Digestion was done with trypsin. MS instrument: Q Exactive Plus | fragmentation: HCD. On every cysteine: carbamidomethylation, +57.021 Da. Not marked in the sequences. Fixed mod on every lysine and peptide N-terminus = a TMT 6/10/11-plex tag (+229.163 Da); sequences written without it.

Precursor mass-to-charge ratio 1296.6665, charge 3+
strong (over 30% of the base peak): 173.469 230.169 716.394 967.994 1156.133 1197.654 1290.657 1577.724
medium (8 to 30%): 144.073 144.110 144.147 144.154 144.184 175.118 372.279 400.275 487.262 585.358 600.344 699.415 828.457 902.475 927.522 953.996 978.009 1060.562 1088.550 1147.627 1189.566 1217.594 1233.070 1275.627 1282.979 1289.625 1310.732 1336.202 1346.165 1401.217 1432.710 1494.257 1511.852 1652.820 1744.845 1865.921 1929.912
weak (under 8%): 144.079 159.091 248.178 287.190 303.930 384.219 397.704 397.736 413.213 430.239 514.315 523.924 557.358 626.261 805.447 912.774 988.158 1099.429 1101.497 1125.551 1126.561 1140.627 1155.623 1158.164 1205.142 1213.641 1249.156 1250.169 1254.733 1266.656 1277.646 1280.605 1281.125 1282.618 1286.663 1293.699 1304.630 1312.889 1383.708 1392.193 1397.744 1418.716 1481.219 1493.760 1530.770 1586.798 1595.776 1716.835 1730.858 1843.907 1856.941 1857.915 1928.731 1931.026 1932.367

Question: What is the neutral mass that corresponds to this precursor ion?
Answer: The calculation (m/z − 1.00728) × 3 returns 3886.978 Da.

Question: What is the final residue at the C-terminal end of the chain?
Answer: The residue is arginine (R).

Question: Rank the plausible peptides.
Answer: GLGGAMWWESSADKPGCESIIGNVVEVLGGPTR
Reliability: 99%

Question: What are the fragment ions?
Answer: 159.09 -> imm(W), 175.12 -> y1, 230.17 -> cleaved tag, 287.19 -> b1, 372.28 -> a2, 400.28 -> b2, 413.21 -> y4-NH3, 430.24 -> y4, 487.26 -> y5, 514.32 -> b4, 557.36 -> a5, 585.36 -> b5, 600.34 -> y6, 699.42 -> y7, 716.39 -> b6, 828.46 -> y8, 902.48 -> b7, 927.52 -> y9, 967.99 -> b14++, 1060.56 -> a8, 1088.55 -> b8, 1140.63 -> y11, 1147.63 -> y20-NH3++, 1156.13 -> y20++, 1189.57 -> b18++, 1197.65 -> y12, 1205.14 -> y21-NH3++, 1213.64 -> y21++, 1217.59 -> b9, 1233.07 -> b19++, 1249.16 -> y22++, 1280.61 -> b20-H2O++, 1281.13 -> b20-NH3++, 1289.63 -> b20++, 1290.66 -> prec-H2O+++, 1293.70 -> y13-NH3, 1304.63 -> b10, 1310.73 -> y13, 1336.20 -> y24++, 1346.17 -> b21++, 1392.19 -> y25-NH3++, 1481.22 -> b24++, 1493.76 -> y26++, 1494.26 -> y26++ isotope, 1530.77 -> b25++, 1577.72 -> b13, 1586.80 -> y27++, 1744.85 -> y31++, 1856.94 -> y18